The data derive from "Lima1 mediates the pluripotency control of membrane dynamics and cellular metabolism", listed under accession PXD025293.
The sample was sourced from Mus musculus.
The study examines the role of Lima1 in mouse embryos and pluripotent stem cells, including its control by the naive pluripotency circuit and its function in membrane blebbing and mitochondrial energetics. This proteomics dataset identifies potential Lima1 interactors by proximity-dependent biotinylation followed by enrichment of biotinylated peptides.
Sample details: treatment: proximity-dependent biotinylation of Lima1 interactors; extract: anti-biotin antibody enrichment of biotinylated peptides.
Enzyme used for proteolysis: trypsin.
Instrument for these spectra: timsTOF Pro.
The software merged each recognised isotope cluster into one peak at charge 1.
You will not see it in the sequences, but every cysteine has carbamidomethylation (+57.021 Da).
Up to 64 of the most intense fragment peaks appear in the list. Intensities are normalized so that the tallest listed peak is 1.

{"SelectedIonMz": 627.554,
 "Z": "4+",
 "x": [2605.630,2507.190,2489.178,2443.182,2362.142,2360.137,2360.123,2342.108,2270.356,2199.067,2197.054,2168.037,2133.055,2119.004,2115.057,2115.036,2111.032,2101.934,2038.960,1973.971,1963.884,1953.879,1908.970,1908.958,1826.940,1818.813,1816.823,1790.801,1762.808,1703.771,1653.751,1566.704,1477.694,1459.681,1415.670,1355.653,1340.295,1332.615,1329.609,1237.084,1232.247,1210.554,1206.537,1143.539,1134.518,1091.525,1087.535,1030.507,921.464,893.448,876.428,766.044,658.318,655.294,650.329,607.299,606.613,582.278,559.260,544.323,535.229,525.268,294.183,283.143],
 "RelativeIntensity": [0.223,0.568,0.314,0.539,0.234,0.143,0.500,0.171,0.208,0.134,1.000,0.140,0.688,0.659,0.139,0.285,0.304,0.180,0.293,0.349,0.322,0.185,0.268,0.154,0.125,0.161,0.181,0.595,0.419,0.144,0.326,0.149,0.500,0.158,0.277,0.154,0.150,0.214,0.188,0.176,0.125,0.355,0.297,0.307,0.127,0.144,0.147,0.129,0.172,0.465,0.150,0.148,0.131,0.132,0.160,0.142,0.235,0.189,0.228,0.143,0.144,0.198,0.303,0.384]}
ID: FYSHM[+15.9949]VRPGDLTGHSDFHLFK (0.95)
Mods: oxidation on M5
Monoisotopic mass: 2506.1852 Da
Matched intensity: 41%
Cleavages seen: 11 of 20
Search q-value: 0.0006
Protein match: Eukaryotic translation initiation factor 4E type 2 (Eif4e2, Q8BMB3)
Residues: 97-117
Fragment annotation: 2197.054 y19 | 2133.055 y19-CH4SO | 2507.190 precursor | 1477.694 b13 | 2360.123 y20 | 893.448 y7 | 283.143 a2 | 1963.884 b17 | 294.183 y2 | 1206.537 b10 | 1908.970 y17-CH4SO | 1816.823 b16 | 2342.108 y20-H2O | 1459.681 b13-H2O | 876.428 y7-NH3 | 1087.535 y9 | 535.229 b4 | 1091.525 b9 | 544.323 y4 | 655.294 b17+++ | 658.318 y17+++ | 1030.507 y8